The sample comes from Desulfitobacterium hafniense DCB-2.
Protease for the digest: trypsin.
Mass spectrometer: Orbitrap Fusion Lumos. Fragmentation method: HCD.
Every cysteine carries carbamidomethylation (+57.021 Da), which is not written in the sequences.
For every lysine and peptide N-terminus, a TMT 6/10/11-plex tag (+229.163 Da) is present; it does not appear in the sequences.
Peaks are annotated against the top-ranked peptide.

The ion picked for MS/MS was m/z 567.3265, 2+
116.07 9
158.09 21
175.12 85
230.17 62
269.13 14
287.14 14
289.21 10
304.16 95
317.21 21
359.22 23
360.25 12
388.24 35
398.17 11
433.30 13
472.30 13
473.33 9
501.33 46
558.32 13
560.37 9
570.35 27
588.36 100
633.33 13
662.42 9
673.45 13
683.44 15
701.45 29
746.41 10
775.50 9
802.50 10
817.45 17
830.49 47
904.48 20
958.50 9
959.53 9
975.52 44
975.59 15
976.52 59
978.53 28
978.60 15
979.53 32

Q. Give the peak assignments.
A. b_4 (588.36); y_2 (304.16); y_1 (175.12); cleaved tag (230.17); b_6 (830.49); b_3 (501.33); b_2 (388.24); b_5 (701.45); b_4-H2O (570.35); b_1 (317.21); y_1-NH3 (158.09); y_7 (817.45); b_5-H2O (683.44); y_2-NH3 (287.14); p-H2O(2+) (558.32); a_5 (673.45); y_5 (633.33); a_2 (360.25); a_1 (289.21); y_6 (746.41); a_6 (802.50); a_3 (473.33); a_4 (560.37); b_7 (959.53)

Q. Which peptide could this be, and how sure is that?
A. SALSIEER [99%]